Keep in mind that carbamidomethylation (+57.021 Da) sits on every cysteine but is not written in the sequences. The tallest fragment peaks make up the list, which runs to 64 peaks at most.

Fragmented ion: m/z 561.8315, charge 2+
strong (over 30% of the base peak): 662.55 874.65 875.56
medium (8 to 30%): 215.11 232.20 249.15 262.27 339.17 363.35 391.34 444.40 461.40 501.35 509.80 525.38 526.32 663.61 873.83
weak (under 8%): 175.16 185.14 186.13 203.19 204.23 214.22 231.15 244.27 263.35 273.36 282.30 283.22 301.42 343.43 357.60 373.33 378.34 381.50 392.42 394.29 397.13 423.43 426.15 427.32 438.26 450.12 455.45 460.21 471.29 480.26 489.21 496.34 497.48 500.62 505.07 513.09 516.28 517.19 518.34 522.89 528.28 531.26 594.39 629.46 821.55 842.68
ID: NK(+6)PDPAIVEK(+6)
Estimated probability: 99%
Theoretical neutral mass: 1121.6483 Da; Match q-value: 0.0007; From protein: Ribonucleoside-diphosphate reductase small chain 1 (RNR2, P09938); Protein positions: 289-298; Species: Saccharomyces cerevisiae; Neutral mass: 1121.648 Da; Order not fixed by the main ion series: N1-K2, P3-D4, P5-A6, E9-K10
Peak assignments: 232.20 (b2-NH3), 249.15 (b2), 282.30 (y2), 363.35 (y3-H2O), 381.50 (y3), 444.40 (b4-NH3), 461.40 (b4), 629.46 (b6), 662.55 (y6), 663.61 (y6 isotope), 874.65 (y8), 875.56 (y8 isotope)

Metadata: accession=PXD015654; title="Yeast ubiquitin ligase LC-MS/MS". The sample originates from Saccharomyces cerevisiae. Conditions of this sample: material: cells; medium: synthetic complete medium (SILAC light/heavy); time: early logarithmic phase. The enzyme used for digestion was trypsin. Run on LTQ Orbitrap Velos, fragmented with CID. MS2 resolution: low (0.5 m/z tolerance).